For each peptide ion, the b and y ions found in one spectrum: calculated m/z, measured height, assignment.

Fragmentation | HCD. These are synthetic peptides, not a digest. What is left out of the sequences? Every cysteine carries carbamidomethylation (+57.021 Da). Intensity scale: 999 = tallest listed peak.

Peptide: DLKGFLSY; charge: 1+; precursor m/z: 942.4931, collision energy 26
<peaks>
'357.213','80' (b(3))
'414.235','210' (b(4))
'561.303','659' (b(5))
'674.387','999' (b(6))
'714.382','390' (y(6))
'761.419','390' (b(7))
'827.466','210' (y(7))
</peaks>

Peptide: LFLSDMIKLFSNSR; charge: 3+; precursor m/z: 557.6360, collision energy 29
<peaks>
'175.119','10' (y(1))
'261.160','250' (b(2))
'376.194','10' (y(3))
'426.240','60' (y(7)++)
'463.226','90' (y(4))
'482.782','20' (y(8)++)
'548.303','60' (y(9)++)
'605.816','90' (y(10)++)
'610.294','180' (y(5))
'649.332','380' (y(11)++)
'705.874','999' (y(12)++)
'707.343','20' (b(6))
'723.378','220' (y(6))
'779.408','390' (y(13)++)
'851.473','250' (y(7))
'948.522','20' (b(8))
'964.557','70' (y(8))
'1095.598','20' (y(9))
'1297.657','20' (y(11))
</peaks>

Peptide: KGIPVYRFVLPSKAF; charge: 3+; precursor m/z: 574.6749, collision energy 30
<peaks>
'166.086','340' (y(1))
'186.124','121' (b(2))
'237.123','373' (y(2))
'299.208','527' (b(3))
'365.218','88' (y(3))
'396.261','11' (b(4))
'407.750','22' (b(7)++)
'452.250','22' (y(4))
'481.285','22' (b(8)++)
'530.819','99' (b(9)++)
'549.303','274' (y(5))
'587.361','307' (b(10)++)
'614.348','33' (y(10)++)
'635.887','88' (b(11)++)
'662.387','88' (y(6))
'663.882','44' (y(11)++)
'679.403','406' (b(12)++)
'712.408','999' (y(12)++)
'743.451','274' (b(13)++)
'761.456','22' (y(7))
'768.951','66' (y(13)++)
'778.969','55' (b(14)++)
'797.461','318' (y(14)++)
'814.493','66' (b(7))
'1060.630','99' (b(9))
'1173.714','99' (b(10))
</peaks>

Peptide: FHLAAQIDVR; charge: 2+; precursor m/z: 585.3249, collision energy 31
<peaks>
'175.119','80' (y(1))
'274.187','589' (y(2))
'285.135','999' (b(2))
'389.214','30' (y(3))
'398.219','390' (b(3))
'469.256','80' (b(4))
'502.298','30' (y(4))
'511.791','290' (y(9)++)
'540.293','40' (b(5))
'630.357','70' (y(5))
'668.352','40' (b(6))
'701.394','190' (y(6))
'772.431','589' (y(7))
'781.436','20' (b(7))
'885.515','819' (y(8))
'896.462','80' (b(8))
</peaks>

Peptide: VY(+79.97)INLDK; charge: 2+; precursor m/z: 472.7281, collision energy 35
<peaks>
'147.113','460' (y(1))
'262.140','460' (y(2))
'343.105','999' (b(2))
'375.224','310' (y(3))
'456.189','220' (b(3))
'489.267','350' (y(4))
'570.232','170' (b(4))
'602.351','340' (y(5))
'683.316','40' (b(5))
'845.380','360' (y(6))
</peaks>

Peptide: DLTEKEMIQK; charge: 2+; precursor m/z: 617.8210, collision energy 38
<peaks>
'147.113','716' (y(1))
'229.118','999' (b(2))
'275.171','432' (y(2))
'330.166','338' (b(3))
'388.255','297' (y(3))
'388.720','135' (y(6)++)
'453.242','40' (y(7)++)
'459.209','149' (b(4))
'503.766','283' (y(8)++)
'519.296','364' (y(4))
'560.308','54' (y(9)++)
'587.304','108' (b(5))
'648.339','472' (y(5))
'716.346','661' (b(6))
'776.433','580' (y(6))
'847.387','472' (b(7))
'905.476','310' (y(7))
'960.471','122' (b(8))
'1006.524','432' (y(8))
</peaks>

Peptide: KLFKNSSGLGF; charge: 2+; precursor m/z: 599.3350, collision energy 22
<peaks>
'166.086','240' (y(1))
'223.108','749' (y(2))
'242.186','300' (b(2))
'336.192','100' (y(3))
'389.255','270' (b(3))
'393.213','70' (y(4))
'488.285','999' (b(9)++)
'516.795','619' (b(10)++)
'535.287','60' (y(10)++)
'567.277','90' (y(6))
'631.393','70' (b(5))
'681.320','140' (y(7))
'718.425','60' (b(6))
'805.457','140' (b(7))
'809.415','190' (y(8))
'862.478','220' (b(8))
'956.484','739' (y(9))
'975.562','679' (b(9))
'1032.584','150' (b(10))
'1069.568','729' (y(10))
</peaks>

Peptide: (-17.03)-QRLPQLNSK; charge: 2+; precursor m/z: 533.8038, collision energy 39
<peaks>
'147.113','400' (y(1))
'234.145','739' (y(2))
'239.642','40' (b(4)++)
'268.140','549' (b(2))
'303.672','120' (b(5)++)
'343.695','80' (y(6)++)
'348.188','260' (y(3))
'360.214','30' (b(6)++)
'381.224','440' (b(3))
'460.751','20' (b(8)++)
'461.272','140' (y(4))
'478.277','100' (b(4))
'606.336','999' (b(5))
'686.383','150' (y(6))
'719.420','410' (b(6))
'799.467','40' (y(7))
'833.463','470' (b(7))
'920.495','90' (b(8))
</peaks>

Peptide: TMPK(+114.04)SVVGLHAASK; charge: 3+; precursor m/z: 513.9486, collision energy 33
<peaks>
'147.113','150' (y(1))
'233.095','120' (b(2))
'234.145','80' (y(2))
'257.143','100' (y(5)++)
'305.182','100' (y(3))
'313.685','20' (y(6)++)
'342.195','50' (y(7)++)
'376.219','170' (y(4))
'391.730','50' (y(8)++)
'484.780','20' (y(10)++)
'513.278','190' (y(5))
'605.849','60' (y(11)++)
'618.332','10' (b(11)++)
'626.362','90' (y(6))
'654.375','999' (y(12)++)
'683.383','260' (y(7))
'758.387','10' (b(6))
'782.452','140' (y(8))
'881.520','90' (y(9))
'968.552','180' (y(10))
'1210.690','20' (y(11))
</peaks>

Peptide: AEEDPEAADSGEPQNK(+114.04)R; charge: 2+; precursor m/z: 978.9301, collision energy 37
<peaks>
'175.119','120' (y(1))
'201.087','330' (b(2))
'330.130','60' (b(3))
'417.257','110' (y(2))
'445.157','60' (b(4))
'531.300','80' (y(3))
'542.209','40' (b(5))
'742.289','50' (b(7))
'756.411','999' (y(5))
'885.454','100' (y(6))
'942.475','240' (y(7))
'1029.507','579' (y(8))
'1144.534','460' (y(9))
'1215.571','480' (y(10))
'1286.608','330' (y(11))
'1415.651','120' (y(12))
'1512.704','200' (y(13))
</peaks>

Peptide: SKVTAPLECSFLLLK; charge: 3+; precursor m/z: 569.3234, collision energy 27
<peaks>
'147.113','210' (y(1))
'216.134','100' (b(2))
'260.197','210' (y(2))
'292.674','679' (b(6)++)
'315.203','60' (b(3))
'317.220','30' (y(5)++)
'349.216','70' (b(7)++)
'360.736','20' (y(6)++)
'373.281','200' (y(3))
'413.737','130' (b(8)++)
'416.250','110' (b(4))
'440.752','310' (y(7)++)
'486.365','160' (y(4))
'487.287','889' (b(5))
'493.752','20' (b(9)++)
'505.273','80' (y(8)++)
'537.268','20' (b(10)++)
'561.815','20' (y(9)++)
'584.340','280' (b(6))
'610.341','490' (y(10)++)
'633.433','270' (y(5))
'645.860','120' (y(11)++)
'667.345','30' (b(12)++)
'697.424','549' (b(7))
'720.465','649' (y(6))
'723.887','10' (b(13)++)
'826.467','250' (b(8))
'880.496','999' (y(7))
'986.498','20' (b(9))
'1009.539','579' (y(8))
'1073.530','30' (b(10))
'1122.623','90' (y(9))
'1219.676','20' (y(10))
'1333.682','20' (b(12))
'1446.766','10' (b(13))
</peaks>

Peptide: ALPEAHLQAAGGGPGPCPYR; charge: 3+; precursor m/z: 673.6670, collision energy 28
<peaks>
'175.119','40' (y(1))
'185.128','190' (b(2))
'298.136','30' (y(4)++)
'346.663','130' (y(5)++)
'375.174','10' (y(6)++)
'423.700','709' (y(7)++)
'435.235','140' (y(3))
'452.211','180' (y(8)++)
'466.253','10' (b(9)++)
'480.721','30' (y(9)++)
'509.232','70' (y(10)++)
'544.751','30' (y(11)++)
'587.304','100' (b(13)++)
'595.266','30' (y(4))
'619.320','10' (b(6))
'664.341','30' (b(15)++)
'692.318','260' (y(5))
'732.404','10' (b(7))
'749.340','170' (y(6))
'769.370','50' (y(15)++)
'804.889','70' (y(16)++)
'846.393','320' (y(7))
'860.462','50' (b(8))
'869.410','40' (y(17)++)
'903.414','80' (y(8))
'917.936','999' (y(18)++)
'931.500','40' (b(9))
'960.436','110' (y(9))
'1002.537','60' (b(10))
'1017.457','260' (y(10))
'1059.558','30' (b(11))
'1088.494','80' (y(11))
'1116.580','10' (b(12))
'1159.531','80' (y(12))
'1173.601','90' (b(13))
'1287.590','70' (y(13))
'1327.675','10' (b(15))
'1400.674','40' (y(14))
</peaks>

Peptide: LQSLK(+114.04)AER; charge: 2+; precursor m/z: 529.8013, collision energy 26
<peaks>
'175.119','40' (y(1))
'242.150','330' (b(2))
'304.162','40' (y(2))
'309.172','10' (y(4)++)
'329.182','60' (b(3))
'375.199','80' (y(3))
'409.230','50' (y(6)++)
'473.259','100' (y(7)++)
'617.337','130' (y(4))
'684.404','20' (b(5))
'730.421','110' (y(5))
'817.453','999' (y(6))
'884.484','20' (b(7))
'945.511','40' (y(7))
</peaks>

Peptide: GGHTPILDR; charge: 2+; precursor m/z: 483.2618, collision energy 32
<peaks>
'175.119','260' (y(1))
'252.109','370' (b(3))
'290.146','20' (y(2))
'307.187','10' (y(5)++)
'353.157','250' (b(4))
'403.230','40' (y(3))
'426.240','50' (y(7)++)
'516.314','40' (y(4))
'613.367','999' (y(5))
'714.414','270' (y(6))
</peaks>